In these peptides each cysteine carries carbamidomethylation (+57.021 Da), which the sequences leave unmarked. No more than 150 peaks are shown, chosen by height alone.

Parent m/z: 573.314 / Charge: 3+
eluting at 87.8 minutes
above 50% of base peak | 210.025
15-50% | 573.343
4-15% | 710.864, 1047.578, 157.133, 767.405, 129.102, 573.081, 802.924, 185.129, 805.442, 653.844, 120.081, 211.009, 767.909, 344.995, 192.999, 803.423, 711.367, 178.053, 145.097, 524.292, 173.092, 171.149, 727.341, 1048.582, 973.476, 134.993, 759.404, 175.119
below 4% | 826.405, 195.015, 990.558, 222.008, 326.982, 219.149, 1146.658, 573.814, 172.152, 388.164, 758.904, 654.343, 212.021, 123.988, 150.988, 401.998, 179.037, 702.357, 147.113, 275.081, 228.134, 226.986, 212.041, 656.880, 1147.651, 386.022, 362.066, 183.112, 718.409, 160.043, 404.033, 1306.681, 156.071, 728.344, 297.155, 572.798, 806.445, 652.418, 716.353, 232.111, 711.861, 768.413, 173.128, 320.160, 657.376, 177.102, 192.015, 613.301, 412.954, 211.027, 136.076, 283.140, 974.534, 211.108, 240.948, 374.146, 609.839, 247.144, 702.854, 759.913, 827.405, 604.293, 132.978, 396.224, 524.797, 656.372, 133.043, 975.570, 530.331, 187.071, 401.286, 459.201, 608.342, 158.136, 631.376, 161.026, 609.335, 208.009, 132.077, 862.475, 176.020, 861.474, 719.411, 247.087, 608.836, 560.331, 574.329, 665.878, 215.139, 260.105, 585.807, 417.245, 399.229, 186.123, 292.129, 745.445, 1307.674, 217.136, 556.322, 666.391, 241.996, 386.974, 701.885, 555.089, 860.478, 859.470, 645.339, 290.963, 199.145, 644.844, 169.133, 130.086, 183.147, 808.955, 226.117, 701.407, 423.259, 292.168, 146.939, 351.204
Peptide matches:
* LALNCVGGKSSTELLR	99%
Modified residues: only the fixed ones; Matched intensity: 31%; Backbone bonds with an ion: 12 of 15; Order not fixed by the main ion series: C5-V6, G8-K9
What each peak is: {"133.043": "imm C(cam)", "157.133": "a2", "158.136": "a2 isotope", "175.119": "y1", "185.129": "b2", "374.146": "internal NCV", "388.164": "internal LNC", "401.286": "y3", "459.201": "internal ALNC", "524.292": "y10 2+", "524.797": "y10 2+ isotope", "530.331": "y4", "631.376": "y5", "644.844": "y12-H2O 2+", "645.339": "y12-H2O 2+ isotope", "653.844": "y12 2+", "654.343": "y12 2+ isotope", "702.357": "y13-NH3 2+", "702.854": "y13-NH3 2+ isotope", "710.864": "y13 2+", "711.367": "y13 2+ isotope", "718.409": "y6", "719.411": "y6 isotope", "767.405": "y14 2+", "767.909": "y14 2+ isotope", "768.413": "y14 2+ 2nd isotope", "802.924": "y15 2+", "803.423": "y15 2+ isotope", "805.442": "y7", "806.445": "y7 isotope", "859.470": "precursor 2+", "990.558": "y9", "1047.578": "y10", "1048.582": "y10 isotope", "1306.681": "y12", "1307.674": "y12 isotope"}

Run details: The study's record names Homo sapiens and Mus musculus. Digestion enzyme: trypsin. Instrument = Q Exactive.